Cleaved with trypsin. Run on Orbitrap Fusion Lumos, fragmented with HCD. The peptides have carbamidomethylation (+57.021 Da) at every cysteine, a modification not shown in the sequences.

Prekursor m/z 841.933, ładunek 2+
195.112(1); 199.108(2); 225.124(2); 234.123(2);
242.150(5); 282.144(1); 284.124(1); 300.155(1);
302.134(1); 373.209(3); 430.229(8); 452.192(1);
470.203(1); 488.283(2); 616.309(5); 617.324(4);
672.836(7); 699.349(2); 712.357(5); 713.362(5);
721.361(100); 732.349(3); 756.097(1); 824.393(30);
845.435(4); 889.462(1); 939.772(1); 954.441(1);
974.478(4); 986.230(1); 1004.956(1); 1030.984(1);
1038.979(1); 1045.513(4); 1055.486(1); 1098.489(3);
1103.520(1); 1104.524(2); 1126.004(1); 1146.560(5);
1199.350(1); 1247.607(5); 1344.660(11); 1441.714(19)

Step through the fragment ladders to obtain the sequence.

For the precursor at m/z 841.933 in charge state 2+, the neutral mass is 1681.851 Da.

y ladder, read from the C-terminal end, beginning with water plus a proton (19.018):
y 488.283: +469.265 = an unassigned stretch
y 617.324: +129.041 = E
y 732.349: +115.025 = D
y 845.435: +113.086 = L/I
y 974.478: +129.043 = E
y 1045.513: +71.035 = A
y 1146.560: +101.047 = T
y 1247.607: +101.047 = T
y 1344.660: +97.053 = P
y 1441.714: +97.054 = P
Delta (MH+ - last y): 241.14 = tentatively L/I + Q, order unknown

Combined: {241.14}PPTTAELDE{469.265}. These steps give only the mass of each gap. Leu and Ile weigh the same, so both are written L.

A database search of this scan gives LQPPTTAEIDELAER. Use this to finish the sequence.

241.14 = LQ (calculated 241.143)
469.265 = LAER (calculated 469.265)
Its calculated mass is 1681.852 Da, and the precursor gives 1681.851.

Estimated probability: 99%
Ions assigned:
195.112: PP internal
199.108: PT internal
225.124: b2-NH3
242.150: b2
282.144: PTT-H2O internal
284.124: TAE-H2O internal
300.155: PTT internal
302.134: TAE internal
488.283: y4
617.324: y5
672.836: y12 2+
712.357: y13-H2O 2+
721.361: y13 2+
732.349: y6
845.435: y7
974.478: y8
1045.513: y9
1146.560: y10
1247.607: y11
1344.660: y12
1441.714: y13